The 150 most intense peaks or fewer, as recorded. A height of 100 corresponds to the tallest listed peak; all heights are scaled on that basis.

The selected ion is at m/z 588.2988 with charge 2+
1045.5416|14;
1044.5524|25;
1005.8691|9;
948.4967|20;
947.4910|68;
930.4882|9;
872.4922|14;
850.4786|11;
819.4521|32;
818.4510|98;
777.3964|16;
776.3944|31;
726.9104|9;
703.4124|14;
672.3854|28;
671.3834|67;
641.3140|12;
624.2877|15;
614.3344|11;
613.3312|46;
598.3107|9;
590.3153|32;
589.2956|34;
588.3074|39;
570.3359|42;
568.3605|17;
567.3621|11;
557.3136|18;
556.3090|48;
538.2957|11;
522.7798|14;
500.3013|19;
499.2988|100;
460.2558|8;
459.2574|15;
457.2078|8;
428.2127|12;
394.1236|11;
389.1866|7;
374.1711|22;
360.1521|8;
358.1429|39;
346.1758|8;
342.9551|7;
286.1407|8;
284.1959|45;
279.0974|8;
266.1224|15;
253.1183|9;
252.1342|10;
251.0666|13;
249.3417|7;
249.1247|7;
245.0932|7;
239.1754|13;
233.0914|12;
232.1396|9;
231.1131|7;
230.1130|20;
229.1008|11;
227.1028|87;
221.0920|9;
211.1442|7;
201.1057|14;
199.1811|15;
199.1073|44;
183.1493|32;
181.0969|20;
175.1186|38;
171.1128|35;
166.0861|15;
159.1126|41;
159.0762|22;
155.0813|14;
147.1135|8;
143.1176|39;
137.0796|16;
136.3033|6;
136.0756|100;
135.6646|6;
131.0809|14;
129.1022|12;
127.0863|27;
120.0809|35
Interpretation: MPEFTAPGIGR (0.99)
PTMs: none | Molecular formula: C52H82N14O15S | Calculated monoisotopic mass: 1174.5805 Da | Error: +2.2 ppm | Cleavages seen: 8 of 10 | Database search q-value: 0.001 | Organism: Echinicola pacifica | Order not fixed by the main ion series: P7-I9
Ions assigned: 175.1186 is y1, 232.1396 is y2, 499.2988 is y5, 570.3359 is y6, 671.3834 is y7, 818.4510 is y8, 947.4910 is y9, 1044.5524 is y10, 522.7798 is y10²⁺, 229.1008 is b2, 358.1429 is b3, 201.1057 is a2, 374.1711 is int(PEF), 120.0809 is immonium F, 500.3013 is y5+i, 672.3854 is y7+i, 819.4521 is y8+i, 948.4967 is y9+i

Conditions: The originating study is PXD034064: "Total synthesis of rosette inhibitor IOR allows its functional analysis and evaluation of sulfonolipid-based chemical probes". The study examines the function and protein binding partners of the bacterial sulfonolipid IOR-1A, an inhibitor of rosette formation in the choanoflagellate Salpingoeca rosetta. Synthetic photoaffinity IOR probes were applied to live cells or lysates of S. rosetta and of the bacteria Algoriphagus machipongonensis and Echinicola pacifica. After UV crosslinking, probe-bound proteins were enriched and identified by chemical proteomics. The peptides result from digestion with trypsin.